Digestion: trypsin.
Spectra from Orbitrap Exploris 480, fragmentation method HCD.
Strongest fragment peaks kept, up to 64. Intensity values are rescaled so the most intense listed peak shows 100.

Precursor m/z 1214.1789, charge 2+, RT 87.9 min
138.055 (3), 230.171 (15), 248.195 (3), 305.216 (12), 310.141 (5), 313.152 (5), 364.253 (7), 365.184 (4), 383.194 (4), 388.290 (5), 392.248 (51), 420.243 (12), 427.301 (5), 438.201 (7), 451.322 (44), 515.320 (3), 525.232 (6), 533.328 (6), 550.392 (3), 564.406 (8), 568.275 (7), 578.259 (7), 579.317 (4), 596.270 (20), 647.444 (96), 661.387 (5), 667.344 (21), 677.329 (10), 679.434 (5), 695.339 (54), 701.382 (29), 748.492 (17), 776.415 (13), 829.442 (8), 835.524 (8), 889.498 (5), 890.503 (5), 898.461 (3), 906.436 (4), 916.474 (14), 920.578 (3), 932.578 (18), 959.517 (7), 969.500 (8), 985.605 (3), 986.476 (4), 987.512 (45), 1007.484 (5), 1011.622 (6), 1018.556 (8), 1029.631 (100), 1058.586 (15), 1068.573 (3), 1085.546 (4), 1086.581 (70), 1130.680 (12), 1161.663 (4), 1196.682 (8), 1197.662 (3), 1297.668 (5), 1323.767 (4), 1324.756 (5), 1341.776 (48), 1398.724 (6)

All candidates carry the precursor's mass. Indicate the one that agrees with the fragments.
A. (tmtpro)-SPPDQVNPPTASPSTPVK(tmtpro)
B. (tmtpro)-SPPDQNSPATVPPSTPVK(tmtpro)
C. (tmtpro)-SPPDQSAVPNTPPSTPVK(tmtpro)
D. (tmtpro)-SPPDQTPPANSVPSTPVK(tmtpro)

(tmtpro)-SPPDQSAVPNTPPSTPVK(tmtpro), choice C.

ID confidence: 99%
Matched peaks: 305.216 whole tag | 310.141 internal-PPD | 313.152 internal-PNT | 364.253 a1 | 383.194 internal-TPPS | 392.248 b1 | 438.201 internal-PPDQ | 451.322 y1 | 525.232 internal-PPDQS | 550.392 y2 | 579.317 internal-PPSTPV | 596.270 internal-PPDQSA | 647.444 y3 | 701.382 b4 | 748.492 y4 | 829.442 b5 | 835.524 y5 | 898.461 b6-H2O | 916.474 b6 | 932.578 y6 | 959.517 a7 | 969.500 b7-H2O | 987.512 b7 | 1011.622 y7-H2O | 1018.556 y17²⁺ | 1029.631 y7 | 1058.586 a8 | 1068.573 b8-H2O | 1086.581 b8 | 1130.680 y8 | 1297.668 b10 | 1323.767 y10-H2O | 1324.756 y10-NH3 | 1341.776 y10 | 1398.724 b11